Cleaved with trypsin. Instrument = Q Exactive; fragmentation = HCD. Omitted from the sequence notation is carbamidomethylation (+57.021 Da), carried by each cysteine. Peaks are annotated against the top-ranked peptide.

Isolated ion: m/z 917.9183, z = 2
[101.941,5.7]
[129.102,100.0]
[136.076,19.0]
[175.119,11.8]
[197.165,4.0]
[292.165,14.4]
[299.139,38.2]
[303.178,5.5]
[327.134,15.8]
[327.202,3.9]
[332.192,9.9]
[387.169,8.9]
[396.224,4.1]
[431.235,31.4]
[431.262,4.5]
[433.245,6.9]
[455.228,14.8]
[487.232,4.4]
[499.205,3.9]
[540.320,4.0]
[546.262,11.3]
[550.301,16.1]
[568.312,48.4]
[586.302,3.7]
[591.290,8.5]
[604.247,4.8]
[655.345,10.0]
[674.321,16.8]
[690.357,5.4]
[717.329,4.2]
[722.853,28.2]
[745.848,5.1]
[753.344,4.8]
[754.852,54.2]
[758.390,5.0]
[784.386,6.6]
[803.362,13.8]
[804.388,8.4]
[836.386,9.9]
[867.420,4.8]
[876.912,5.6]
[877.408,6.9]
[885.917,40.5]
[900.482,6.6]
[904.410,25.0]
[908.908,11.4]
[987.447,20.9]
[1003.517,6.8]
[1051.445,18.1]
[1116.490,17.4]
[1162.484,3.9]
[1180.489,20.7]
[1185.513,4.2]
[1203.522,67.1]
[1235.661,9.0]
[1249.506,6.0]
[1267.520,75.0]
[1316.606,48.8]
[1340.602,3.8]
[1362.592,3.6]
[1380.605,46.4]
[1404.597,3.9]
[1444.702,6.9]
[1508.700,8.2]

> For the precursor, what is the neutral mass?
It is 1833.822 Da, since (m/z − 1.00728) × 2 gives that value.

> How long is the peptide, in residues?
14 residues in total.

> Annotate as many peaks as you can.
imm. Y 136.08
y1 175.12
internal YK 292.17
a2 299.14
y2 303.18
b2 327.13
y3 431.24
b3 455.23
a4 540.32
y4 546.26
b4-H2O 550.30
b4 568.31
b5 655.35
y5 674.32
y12-CH4SO^2+ 722.85
y12-H2O^2+ 745.85
y12^2+ 754.85
b6 784.39
y6 803.36
y13-CH4SO^2+ 804.39
y13^2+ 836.39
b7-CH4SO 867.42
p-CH4SO^2+ 885.92
y7 904.41
p-H2O^2+ 908.91
y8-CH4SO 987.45
y8 1051.45
y9-CH4SO 1116.49
y9-H2O 1162.48
y9 1180.49
y10-CH4SO 1203.52
y10-H2O 1249.51
y10 1267.52
y11-CH4SO 1316.61
b11-CH4SO 1340.60
y11-H2O 1362.59
y11 1380.61
b11 1404.60
y12-CH4SO 1444.70
y12 1508.70

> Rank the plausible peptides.
YYKLSEM[+15.9949]TEQDQQR (very strong, 99%)

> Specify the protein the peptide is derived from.
Creatine kinase S-type, mitochondrial (CKMT2, P17540), residues 207 to 220.

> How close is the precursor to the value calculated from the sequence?
Calc. m/z 917.9174, error +0.9 ppm.